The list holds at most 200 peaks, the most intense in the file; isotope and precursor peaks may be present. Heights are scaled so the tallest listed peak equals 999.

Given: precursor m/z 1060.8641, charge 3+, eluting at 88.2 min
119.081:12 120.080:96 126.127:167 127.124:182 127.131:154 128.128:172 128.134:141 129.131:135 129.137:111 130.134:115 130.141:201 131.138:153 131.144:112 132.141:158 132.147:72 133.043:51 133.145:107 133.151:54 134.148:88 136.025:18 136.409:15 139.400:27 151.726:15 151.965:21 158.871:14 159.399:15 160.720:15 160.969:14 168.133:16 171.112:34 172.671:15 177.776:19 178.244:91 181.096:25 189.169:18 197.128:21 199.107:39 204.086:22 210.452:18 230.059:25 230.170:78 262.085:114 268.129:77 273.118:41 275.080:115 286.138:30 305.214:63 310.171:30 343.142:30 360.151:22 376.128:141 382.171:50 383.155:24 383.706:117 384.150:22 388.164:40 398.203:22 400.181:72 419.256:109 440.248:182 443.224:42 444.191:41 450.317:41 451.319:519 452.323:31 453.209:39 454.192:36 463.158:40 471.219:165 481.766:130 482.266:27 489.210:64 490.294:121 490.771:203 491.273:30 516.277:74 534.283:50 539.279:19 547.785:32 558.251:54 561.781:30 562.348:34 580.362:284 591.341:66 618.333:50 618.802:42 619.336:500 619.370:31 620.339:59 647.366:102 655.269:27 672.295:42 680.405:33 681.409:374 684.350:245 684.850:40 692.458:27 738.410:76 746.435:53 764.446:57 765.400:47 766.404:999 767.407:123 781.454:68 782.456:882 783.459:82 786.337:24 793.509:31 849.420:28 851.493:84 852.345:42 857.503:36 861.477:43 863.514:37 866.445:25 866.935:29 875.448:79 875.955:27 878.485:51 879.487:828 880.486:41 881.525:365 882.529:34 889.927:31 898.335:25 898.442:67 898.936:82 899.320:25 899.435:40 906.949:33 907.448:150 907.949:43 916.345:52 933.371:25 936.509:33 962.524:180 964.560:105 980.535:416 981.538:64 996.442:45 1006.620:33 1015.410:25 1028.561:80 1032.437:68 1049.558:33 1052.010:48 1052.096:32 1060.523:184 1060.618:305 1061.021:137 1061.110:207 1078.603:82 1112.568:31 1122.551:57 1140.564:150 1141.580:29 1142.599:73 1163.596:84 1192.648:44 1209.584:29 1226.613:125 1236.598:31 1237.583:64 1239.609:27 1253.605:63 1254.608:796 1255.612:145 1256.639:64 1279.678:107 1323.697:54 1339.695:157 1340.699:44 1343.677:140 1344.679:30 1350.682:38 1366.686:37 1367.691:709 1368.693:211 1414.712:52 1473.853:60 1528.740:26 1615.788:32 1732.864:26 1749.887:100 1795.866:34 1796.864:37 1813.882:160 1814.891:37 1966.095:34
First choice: (tmtpro)-NAEFLTC(cam)NIPTSNASNNM(ox)VTTEK(tmtpro)
Confidence in the match: very high
PTMs: a TMTpro tag on the N-terminus, carbamidomethylation on C7, oxidation on M18 and a TMTpro tag on K23
Chemical formula: C121[13C]14H220N32[15N]4O47S2
Monoisotopic mass: 3179.5724 Da
Error: -0.6 ppm
Backbone bonds with an ion: 20 of 22
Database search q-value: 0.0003
Source protein: Double-stranded RNA-specific adenosine deaminase (ADAR, P55265)
Protein positions: 386-408
Protein's organism: Homo sapiens
Measured neutral mass: 3179.570 Da
Order taken from the database: P10-T11, S12-N13
Annotation:
y1: 451.319
y2: 580.362
y3: 681.409
y4: 782.456
y5: 881.525
y6: 1028.561
y7: 1142.599
y8: 1256.639
y9: 1343.677
y10: 1414.712
y12: 1615.788
y14: 1813.882
y14^2: 907.448
b1: 419.256
b2: 490.294
b3: 619.336
b4: 766.404
b5: 879.487
b6: 980.535
b7: 1140.564
b8: 1254.608
b9: 1367.691
y2-H2O: 562.348
y4-H2O: 764.446
y5-H2O: 863.514
y6-CH4SO: 964.560
y7-CH4SO: 1078.603
y8-CH4SO: 1192.648
y8-NH3: 1239.609
y9-CH4SO: 1279.678
y14-CH4SO: 1749.887
y14-H2O: 1795.866
y14-CH4SO^2: 875.448
y14-H2O^2: 898.442
y14-NH3^2: 898.936
b5-H2O: 861.477
b6-H2O: 962.524
b7-H2O: 1122.551
b8-H2O: 1236.598
b8-NH3: 1237.583
a3: 591.341
a4: 738.410
a5: 851.493
a7: 1112.568
a8: 1226.613
a9: 1339.695
int PT-CO: 171.112
int PT-H2O: 181.096
int PT: 199.107
int TC(cam): 262.085
int PTS-H2O: 268.129
int SNA: 273.118
int C(cam)N: 275.080
int PTS: 286.138
int SNAS: 360.151
int TC(cam)N: 376.128
int C(cam)NI: 388.164
int PTSN: 400.181
int SNNM(ox): 463.158
int PTSNA: 471.219
int LTC(cam)N: 489.210
int PTSNAS: 558.251
F immonium: 120.080
C(cam) immonium: 133.043
tag ion: 305.214
reporter ion: 126.127
reporter ion: 127.124
reporter ion: 127.131
reporter ion: 128.128
reporter ion: 128.134
reporter ion: 129.131
reporter ion: 129.137
reporter ion: 130.134
reporter ion: 130.141
reporter ion: 131.138
reporter ion: 131.144
reporter ion: 132.141
reporter ion: 132.147
reporter ion: 133.145
reporter ion: 133.151
reporter ion: 134.148
y1 isotope: 452.323
b3 isotope: 620.339
b4 isotope: 767.407
y4 isotope: 783.459
y14-CH4SO^2 isotope: 875.955
b5 isotope: 880.486
y5 isotope: 882.529
y14-NH3^2 isotope: 899.435
y14^2 isotope: 907.949
b6 isotope: 981.538
b8 isotope: 1255.612
a9 isotope: 1340.699
y9 isotope: 1344.679
b9 isotope: 1368.693
y14-H2O isotope: 1796.864
y14 isotope: 1814.891

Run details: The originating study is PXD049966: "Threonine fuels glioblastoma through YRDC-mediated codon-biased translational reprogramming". Origin (species): Homo sapiens. Sample details: strain: GSC456; material: glioblastoma stem cells; health: glioblastoma; fraction: 04. Proteolysis was carried out with trypsin. Spectra were recorded on Orbitrap Fusion Lumos using HCD fragmentation.